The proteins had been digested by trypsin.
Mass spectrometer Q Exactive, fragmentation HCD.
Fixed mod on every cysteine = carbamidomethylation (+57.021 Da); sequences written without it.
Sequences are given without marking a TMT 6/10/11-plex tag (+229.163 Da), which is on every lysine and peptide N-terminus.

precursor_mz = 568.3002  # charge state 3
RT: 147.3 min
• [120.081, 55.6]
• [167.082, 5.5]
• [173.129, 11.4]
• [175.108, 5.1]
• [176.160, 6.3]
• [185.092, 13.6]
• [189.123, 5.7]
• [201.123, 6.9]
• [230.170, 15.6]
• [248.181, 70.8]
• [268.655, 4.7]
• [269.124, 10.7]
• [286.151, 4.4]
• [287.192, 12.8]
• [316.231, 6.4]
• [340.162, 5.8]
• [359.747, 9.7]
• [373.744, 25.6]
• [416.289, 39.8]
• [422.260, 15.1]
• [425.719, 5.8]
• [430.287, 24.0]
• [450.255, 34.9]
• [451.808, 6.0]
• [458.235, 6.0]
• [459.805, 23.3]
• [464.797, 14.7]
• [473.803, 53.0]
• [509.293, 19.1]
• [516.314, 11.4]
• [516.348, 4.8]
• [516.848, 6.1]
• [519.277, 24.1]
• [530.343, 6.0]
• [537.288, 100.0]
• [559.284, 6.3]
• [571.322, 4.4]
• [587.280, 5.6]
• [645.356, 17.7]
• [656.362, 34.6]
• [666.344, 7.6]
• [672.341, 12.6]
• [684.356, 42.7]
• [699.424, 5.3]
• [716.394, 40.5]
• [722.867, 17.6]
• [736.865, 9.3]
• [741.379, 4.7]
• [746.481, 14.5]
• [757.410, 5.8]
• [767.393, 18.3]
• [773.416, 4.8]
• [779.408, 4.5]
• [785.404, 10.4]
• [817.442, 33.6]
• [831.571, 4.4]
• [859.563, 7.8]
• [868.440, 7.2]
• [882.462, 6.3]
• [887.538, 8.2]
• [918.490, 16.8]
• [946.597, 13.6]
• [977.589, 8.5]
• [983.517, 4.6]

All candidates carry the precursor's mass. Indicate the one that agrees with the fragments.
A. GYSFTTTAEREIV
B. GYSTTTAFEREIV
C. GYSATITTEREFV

A.

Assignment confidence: very strong
Peaks accounted for:
516.314 y4
645.356 y5
716.394 y6
817.442 y7
918.490 y8
287.192 b1
450.255 b2
537.288 b3
684.356 b4
785.404 b5
672.341 b10^2
736.865 b11^2
519.277 b3-H2O
666.344 b4-H2O
767.393 b5-H2O
868.440 b6-H2O
422.260 a2
509.293 a3
656.362 a4
757.410 a5
286.151 int. ER
458.235 int. TAER
120.081 Imm-F
230.170 cleaved tag